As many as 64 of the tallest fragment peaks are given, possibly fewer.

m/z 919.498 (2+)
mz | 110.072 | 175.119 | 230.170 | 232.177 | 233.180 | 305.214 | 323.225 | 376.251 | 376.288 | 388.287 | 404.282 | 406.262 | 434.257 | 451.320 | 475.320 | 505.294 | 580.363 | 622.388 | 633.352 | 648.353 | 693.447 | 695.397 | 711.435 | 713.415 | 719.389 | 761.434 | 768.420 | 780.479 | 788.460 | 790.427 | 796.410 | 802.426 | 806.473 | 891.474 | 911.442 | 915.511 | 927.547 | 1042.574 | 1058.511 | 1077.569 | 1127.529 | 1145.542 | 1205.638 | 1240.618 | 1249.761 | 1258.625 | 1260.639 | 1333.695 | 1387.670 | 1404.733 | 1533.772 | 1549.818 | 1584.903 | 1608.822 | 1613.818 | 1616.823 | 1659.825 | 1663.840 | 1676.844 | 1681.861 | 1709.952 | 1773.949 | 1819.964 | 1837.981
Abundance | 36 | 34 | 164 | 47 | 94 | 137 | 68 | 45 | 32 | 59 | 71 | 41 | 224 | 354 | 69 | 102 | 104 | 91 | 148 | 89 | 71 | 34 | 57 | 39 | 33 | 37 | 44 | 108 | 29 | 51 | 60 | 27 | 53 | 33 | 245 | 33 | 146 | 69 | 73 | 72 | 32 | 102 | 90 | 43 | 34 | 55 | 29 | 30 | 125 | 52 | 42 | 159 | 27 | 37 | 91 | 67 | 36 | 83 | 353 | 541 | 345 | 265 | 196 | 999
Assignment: (+304.21)-EAQYDFSLEK(+304.21)
Reliability: 99%
Next best: none found
Modified residues: a TMTpro tag on the N-terminus and a TMTpro tag on K10 | Theoretical neutral mass: 1836.9755 Da | Explained intensity: 48% | From protein: Ubiquitin-associated protein 1 (UBAP1, A0A9F5J059) | Protein positions: 51-60 | Organism: Python bivittatus | Neutral mass: 1836.981 Da | Order not fixed by the main ion series: none
Identified fragments: 305.214 = cleaved tag | 406.262 = a1 | 434.257 = b1 | 451.320 = y1 | 505.294 = b2 | 580.363 = y2 | 633.352 = b3 | 693.447 = y3 | 768.420 = a4 | 780.479 = y4 | 796.410 = b4 | 911.442 = b5 | 927.547 = y5 | 1042.574 = y6 | 1058.511 = b6 | 1127.529 = b7-H2O | 1145.542 = b7 | 1205.638 = y7 | 1240.618 = b8-H2O | 1258.625 = b8 | 1333.695 = y8 | 1387.670 = b9 | 1404.733 = y9 | 1837.981 = precursor

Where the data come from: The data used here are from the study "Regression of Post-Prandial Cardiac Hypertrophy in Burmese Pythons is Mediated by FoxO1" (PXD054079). The analysed material came from Python bivittatus. Recorded for this sample: material: heart ventricle tissue; mixed: pooled feeding timepoints (TMT multiplex). Proteins were proteolysed with trypsin. Instrument of acquisition: Q Exactive HF-X. These are deconvoluted peaks, so an ion of higher charge, the precursor included, can appear at its 1+ m/z.